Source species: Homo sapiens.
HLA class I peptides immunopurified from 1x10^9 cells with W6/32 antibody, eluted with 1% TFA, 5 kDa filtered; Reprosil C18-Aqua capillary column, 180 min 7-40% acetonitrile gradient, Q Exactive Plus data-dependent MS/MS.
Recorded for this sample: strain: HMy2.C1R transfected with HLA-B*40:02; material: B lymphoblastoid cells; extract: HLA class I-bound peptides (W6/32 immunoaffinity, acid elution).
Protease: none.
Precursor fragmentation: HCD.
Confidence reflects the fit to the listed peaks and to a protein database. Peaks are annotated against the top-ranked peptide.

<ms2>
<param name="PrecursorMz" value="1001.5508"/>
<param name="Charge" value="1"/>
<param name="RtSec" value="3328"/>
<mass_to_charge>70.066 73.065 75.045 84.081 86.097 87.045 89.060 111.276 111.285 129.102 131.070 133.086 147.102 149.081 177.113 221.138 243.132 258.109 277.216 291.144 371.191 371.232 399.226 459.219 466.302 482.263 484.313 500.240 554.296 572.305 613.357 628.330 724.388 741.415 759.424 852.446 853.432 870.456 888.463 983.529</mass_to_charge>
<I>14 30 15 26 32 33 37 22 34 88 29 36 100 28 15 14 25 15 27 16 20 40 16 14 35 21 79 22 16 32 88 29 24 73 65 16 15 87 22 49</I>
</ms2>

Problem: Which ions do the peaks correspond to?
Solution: b5+ at 613.357, b7+ at 870.456, b4+ at 484.313, b6+ at 741.415, y6+ at 759.424, b3+ at 371.232, b4-H2O+ at 466.302, imm L/I at 86.097, imm K-NH3 at 84.081, b2+ at 243.132, b6-NH3+ at 724.388, y4-H2O+ at 500.240, y7+ at 888.463, y3-H2O+ at 371.191, b7-H2O+ at 852.446, b7-NH3+ at 853.432, internal EQ at 258.109

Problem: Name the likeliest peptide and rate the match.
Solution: {"IEKLEQEL": 0.99}